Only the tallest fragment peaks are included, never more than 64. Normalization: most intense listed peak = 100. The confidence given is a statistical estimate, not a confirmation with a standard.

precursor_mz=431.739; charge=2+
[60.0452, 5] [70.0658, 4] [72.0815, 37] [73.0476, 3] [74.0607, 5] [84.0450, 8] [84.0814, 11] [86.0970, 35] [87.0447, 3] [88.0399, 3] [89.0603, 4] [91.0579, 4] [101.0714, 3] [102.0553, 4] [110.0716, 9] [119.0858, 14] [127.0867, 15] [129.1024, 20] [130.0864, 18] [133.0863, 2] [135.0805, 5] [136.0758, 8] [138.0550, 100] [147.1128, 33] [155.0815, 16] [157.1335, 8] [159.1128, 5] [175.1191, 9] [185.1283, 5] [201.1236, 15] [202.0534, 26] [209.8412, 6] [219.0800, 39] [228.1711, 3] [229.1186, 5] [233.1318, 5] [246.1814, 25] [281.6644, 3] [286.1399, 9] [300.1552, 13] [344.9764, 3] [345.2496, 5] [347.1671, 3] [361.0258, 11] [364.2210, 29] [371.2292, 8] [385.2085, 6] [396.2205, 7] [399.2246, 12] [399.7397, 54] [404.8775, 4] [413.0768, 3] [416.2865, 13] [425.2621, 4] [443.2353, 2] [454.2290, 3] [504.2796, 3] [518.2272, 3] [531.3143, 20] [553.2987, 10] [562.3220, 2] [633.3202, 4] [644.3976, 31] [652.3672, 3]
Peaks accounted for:
- V immonium, 72.0815
- K-NH3 immonium, 84.0814
- L/I immonium, 86.0970
- D immonium, 88.0399
- y1-H2O, 129.1024
- y1-NH3, 130.0864
- y1, 147.1128
- b2-CH4SO, 155.0815
- b2, 219.0800
- y2-H2O, 228.1711
- y2, 246.1814
- int DAV, 286.1399
- int IDA, 300.1552
- y3, 345.2496
- y7-CH4SO^2+, 364.2210
- int DAVV, 385.2085
- y7^2+, 396.2205
- int IDAV, 399.2246
- prec-CH4SO^2+, 399.7397
- y4, 416.2865
- b5-CH4SO, 454.2290
- b5, 518.2272
- y5, 531.3143
- b6-CH4SO, 553.2987
- y6, 644.3976
- b7-CH4SO, 652.3672
Rank 1: AM[Oxidation]IDAVVK (99%)
Mods: oxidation on M2; Elemental formula: C37H67N9O12S; Monoisotopic mass: 861.4630 Da; Intensity explained: 58%; Cleavages seen: 7 of 7; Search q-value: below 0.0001; Residues whose order the peaks leave open: none

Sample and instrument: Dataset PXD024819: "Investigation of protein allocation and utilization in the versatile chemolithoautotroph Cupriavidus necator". This sample is of Cupriavidus necator H16 origin. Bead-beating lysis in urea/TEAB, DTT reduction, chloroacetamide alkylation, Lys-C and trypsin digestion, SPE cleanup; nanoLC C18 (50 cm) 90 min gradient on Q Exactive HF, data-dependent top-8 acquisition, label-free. Sample conditions: strain: H16 (DSM 428); genome: GCA_000009285.2; material: whole cells; setting: chemostat steady state; medium: minimal medium, ammonium limitation (fructose carbon source); dilution rate: 0.20 per hour. Peptides were produced with trypsin as the protease. Recorded with HCD fragmentation (instrument: Q Exactive HF).